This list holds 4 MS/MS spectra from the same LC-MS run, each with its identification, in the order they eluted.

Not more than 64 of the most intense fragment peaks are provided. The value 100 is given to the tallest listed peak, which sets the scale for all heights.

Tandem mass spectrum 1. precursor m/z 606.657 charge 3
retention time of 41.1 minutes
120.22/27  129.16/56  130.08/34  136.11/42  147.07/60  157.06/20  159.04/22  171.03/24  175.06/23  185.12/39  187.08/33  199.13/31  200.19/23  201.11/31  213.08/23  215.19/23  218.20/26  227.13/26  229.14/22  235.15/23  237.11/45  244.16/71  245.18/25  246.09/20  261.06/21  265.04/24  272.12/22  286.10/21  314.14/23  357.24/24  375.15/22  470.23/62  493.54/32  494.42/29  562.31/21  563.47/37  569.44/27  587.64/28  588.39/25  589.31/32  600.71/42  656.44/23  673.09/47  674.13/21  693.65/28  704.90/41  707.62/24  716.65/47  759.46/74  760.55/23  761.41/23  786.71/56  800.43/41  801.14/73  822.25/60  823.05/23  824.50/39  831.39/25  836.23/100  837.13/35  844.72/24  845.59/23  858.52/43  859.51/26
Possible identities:
1) EGIFVRELREDSPAAK at M+1, 99%
Mods: none | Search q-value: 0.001 | Measured neutral mass: 1816.949 Da (M+1 peak)
Assignments:
120.22  Imm-F
129.16  y1-H2O
147.07  y1
159.04  a2
187.08  b2
218.20  y2
272.12  a3 or y3-NH3
563.47  y15^3
588.39  y6
600.71  p-H2O^3
673.09  b11^2
716.65  b12^2
759.46  y13^2
800.43  b14^2
831.39  b7
836.23  b15^2
844.72  y15^2

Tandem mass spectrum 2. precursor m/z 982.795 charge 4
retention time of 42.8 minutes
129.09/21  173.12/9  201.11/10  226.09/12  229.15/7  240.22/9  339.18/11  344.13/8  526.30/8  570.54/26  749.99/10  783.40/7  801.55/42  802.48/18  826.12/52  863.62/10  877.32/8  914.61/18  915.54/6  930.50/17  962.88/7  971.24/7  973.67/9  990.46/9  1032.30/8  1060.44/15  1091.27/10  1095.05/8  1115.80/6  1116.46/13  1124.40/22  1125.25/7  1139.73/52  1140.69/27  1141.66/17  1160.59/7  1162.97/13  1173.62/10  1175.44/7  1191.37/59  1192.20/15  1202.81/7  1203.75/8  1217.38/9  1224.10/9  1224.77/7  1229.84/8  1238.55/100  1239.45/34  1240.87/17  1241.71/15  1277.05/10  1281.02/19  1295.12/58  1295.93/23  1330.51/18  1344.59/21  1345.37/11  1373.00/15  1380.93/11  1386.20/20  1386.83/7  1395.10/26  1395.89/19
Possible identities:
1) VEKPEGPRVAVGVGEVGFRVPSVEIVTPQLPTVEVEK at M+1, 98%
Mods: none | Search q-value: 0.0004 | Measured neutral mass: 3927.151 Da (M+1 peak)
Assignments:
129.09  y1-H2O
201.11  a2
229.15  b2
339.18  b3-H2O
570.54  y10^2
749.99  b22^3
783.40  y7-H2O
801.55  y7
802.48  y7+i
826.12  b24^3
863.62  b25^3
914.61  y8
915.54  y8+i
930.50  b27^3
962.88  b28^3
1032.30  b20^2
1124.40  b22^2
1139.73  y10
1140.69  y10+i
1162.97  y21^2
1173.62  b23^2
1191.37  y34^3
1202.81  b12-NH3
1238.55  b24^2
1240.87  y11
1241.71  y11+i
1277.05  y23^2 or y36^3
1295.12  b25^2
1344.59  b26^2
1386.20  b27-H2O^2 or b27-NH3^2
1395.10  b27^2

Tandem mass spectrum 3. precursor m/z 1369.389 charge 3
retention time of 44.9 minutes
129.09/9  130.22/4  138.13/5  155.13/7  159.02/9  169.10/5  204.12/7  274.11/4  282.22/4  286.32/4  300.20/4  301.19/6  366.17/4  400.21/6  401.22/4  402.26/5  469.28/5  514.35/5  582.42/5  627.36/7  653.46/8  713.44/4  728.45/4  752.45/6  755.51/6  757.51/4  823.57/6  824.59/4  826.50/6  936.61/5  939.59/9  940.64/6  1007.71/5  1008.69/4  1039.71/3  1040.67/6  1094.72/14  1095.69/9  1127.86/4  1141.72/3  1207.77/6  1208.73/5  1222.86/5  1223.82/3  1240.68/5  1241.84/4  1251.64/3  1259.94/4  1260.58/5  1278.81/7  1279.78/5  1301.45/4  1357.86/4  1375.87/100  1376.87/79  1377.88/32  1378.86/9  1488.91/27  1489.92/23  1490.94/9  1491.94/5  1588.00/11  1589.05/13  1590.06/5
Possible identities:
1) IAKPSDTLITTVESNSSWWTNWVIPAISALAVALMYR at M+1, 95%
Mods: none | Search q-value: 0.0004 | Measured neutral mass: 4105.145 Da (M+1 peak)
Assignments:
159.02  Imm-W
469.28  y3
582.42  y4
653.46  y5
713.44  b7
752.45  y6
823.57  y7
824.59  y7+i
826.50  b8
936.61  y8
939.59  b9
940.64  b9+i
1007.71  y9
1008.69  y9+i
1040.67  b10
1094.72  y10
1095.69  y10+i
1141.72  b11
1207.77  y11
1208.73  y11+i
1222.86  b12-H2O
1240.68  b12
1241.84  b12+i
1278.81  y12
1279.78  y12+i
1357.86  y13-H2O
1375.87  y13
1376.87  y13+i
1488.91  y14
1489.92  y14+i
1588.00  y15
1589.05  y15+i

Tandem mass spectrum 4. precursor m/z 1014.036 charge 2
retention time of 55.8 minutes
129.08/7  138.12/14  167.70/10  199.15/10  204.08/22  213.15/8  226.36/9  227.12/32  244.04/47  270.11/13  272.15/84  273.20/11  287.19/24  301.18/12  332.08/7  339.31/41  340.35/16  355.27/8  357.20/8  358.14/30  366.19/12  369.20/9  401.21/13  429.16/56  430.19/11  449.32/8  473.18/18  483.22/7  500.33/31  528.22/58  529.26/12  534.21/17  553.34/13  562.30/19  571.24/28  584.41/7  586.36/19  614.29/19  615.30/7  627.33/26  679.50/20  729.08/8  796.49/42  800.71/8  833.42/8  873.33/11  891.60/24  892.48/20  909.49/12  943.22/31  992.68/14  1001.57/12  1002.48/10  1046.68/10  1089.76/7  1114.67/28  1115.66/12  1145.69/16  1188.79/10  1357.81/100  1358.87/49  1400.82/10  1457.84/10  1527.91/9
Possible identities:
1) [Carbamyl]-VPEMAVPDVHLPDVQLPK, 90%
Mods: carbamylation on the N-terminus | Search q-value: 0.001 | Measured neutral mass: 2026.057 Da
Assignments:
129.08  y1-H2O
227.12  y2-NH3
244.04  y2
339.31  y3-H2O
357.20  y3
369.20  b3
483.22  b4-NH3
500.33  b4
553.34  b5-H2O
571.24  b5
584.41  y5
679.50  y12^2
729.08  y13^2
796.49  y7
891.60  y8-H2O
909.49  y8
943.22  y17^2
1046.68  y9
1145.69  y10
1357.81  y12
1358.87  y12+i
1527.91  y14

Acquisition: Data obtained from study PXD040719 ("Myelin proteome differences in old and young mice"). The analysed material came from Mus musculus. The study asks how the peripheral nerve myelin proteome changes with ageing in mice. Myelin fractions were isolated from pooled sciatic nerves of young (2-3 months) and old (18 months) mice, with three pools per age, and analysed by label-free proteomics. The sample: strain: C57BL/6J; material: sciatic nerve myelin fraction (pooled nerves); extract: myelin isolated by sucrose gradient ultracentrifugation. Proteins were cut into peptides with trypsin. How were the spectra acquired? On Orbitrap Fusion Lumos, using HCD. MS2 resolution: low (0.5 m/z tolerance).